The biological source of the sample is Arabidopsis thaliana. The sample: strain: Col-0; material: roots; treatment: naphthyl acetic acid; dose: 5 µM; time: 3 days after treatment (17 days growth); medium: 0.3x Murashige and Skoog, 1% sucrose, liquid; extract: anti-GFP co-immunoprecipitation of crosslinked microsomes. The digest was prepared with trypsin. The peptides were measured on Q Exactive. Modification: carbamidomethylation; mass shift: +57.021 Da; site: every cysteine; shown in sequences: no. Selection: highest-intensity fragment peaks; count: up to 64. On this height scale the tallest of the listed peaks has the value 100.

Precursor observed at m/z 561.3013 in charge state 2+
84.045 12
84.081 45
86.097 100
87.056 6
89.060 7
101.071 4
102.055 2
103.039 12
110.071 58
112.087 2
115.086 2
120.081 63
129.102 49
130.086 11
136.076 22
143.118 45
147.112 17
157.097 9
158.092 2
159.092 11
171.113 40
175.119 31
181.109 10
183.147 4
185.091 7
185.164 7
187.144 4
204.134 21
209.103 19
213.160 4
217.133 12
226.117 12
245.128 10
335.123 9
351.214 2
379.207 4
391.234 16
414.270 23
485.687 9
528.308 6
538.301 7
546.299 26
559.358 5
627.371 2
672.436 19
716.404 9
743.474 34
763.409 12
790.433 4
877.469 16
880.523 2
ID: FPSYVNPIGK, 0.99
PTMs: none
Theoretical neutral mass: 1120.5917 Da
Error: -3.2 ppm
Explained intensity: 47%
Order taken from the database: F1-P2, P7-I8
Ions assigned:
84.081	imm K-NH3
86.097	imm L/I
87.056	imm N
120.081	imm F
129.102	y1-H2O
130.086	y1-NH3
136.076	imm Y
147.112	y1
204.134	y2
217.133	a2
245.128	b2
414.270	y4
528.308	y5
627.371	y6
790.433	y7
877.469	y8